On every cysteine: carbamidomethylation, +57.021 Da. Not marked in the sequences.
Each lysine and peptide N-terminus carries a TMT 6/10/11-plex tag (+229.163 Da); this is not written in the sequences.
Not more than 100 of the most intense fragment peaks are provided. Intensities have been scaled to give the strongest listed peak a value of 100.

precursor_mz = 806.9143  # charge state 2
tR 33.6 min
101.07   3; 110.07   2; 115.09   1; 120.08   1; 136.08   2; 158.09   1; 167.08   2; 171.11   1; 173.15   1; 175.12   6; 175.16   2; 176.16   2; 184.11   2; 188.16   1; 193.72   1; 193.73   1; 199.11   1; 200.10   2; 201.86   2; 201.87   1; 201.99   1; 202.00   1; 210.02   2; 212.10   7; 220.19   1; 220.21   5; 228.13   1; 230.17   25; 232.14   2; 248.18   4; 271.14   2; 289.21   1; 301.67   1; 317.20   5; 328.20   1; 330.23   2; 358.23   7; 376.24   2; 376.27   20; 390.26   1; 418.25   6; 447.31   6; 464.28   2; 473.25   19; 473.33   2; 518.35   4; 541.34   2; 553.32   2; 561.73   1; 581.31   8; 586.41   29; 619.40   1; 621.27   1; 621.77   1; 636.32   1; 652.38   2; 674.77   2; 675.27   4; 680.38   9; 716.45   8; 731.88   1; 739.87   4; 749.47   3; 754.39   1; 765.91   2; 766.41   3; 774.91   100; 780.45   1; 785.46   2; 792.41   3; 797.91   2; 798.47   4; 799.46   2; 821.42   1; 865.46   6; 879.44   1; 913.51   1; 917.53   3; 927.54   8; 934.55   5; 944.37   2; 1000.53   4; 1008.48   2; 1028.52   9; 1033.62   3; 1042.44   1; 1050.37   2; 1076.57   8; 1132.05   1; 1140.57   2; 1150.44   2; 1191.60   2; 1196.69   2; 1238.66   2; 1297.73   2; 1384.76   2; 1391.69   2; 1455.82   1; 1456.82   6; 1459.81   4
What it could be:
1. QN[Deamidated]YGVSEM[Oxidation]LIGR [0.80]
2. something unlisted [0.20]
Precursor neutral mass: 1611.814 Da
Peaks accounted for:
| m/z | ion |
|---|---|
| 774.91 | precursor-CH4SO++ |
| 230.17 | whole tag |
| 473.25 | b2 |
| 1076.57 | y10-CH4SO |
| 358.23 | b1 |
| 175.12 | y1 |
| 101.07 | immonium Q |
| 792.41 | b5 |
| 1191.60 | y11-CH4SO |
| 330.23 | a1 |
| 797.91 | precursor-H2O++ |
| 1140.57 | y10 |
| 541.34 | y5-CH4SO |
| 232.14 | y2 |
| 136.08 | immonium Y |
| 1008.48 | b7 |
| 636.32 | b3 |
| 158.09 | y1-NH3 |
| 913.51 | y9-CH4SO |
| 879.44 | b6 |
| 328.20 | y3-NH3 |
| 821.42 | y7 |

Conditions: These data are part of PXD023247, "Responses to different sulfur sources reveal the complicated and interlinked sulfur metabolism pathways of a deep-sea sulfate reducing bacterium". Sample source (organism): Oceanidesulfovibrio marinus. Recorded for this sample: run type: fraction series; strain: CS1; material: cells. Enzymatic digestion was performed using trypsin. Setup: Q Exactive Plus, HCD.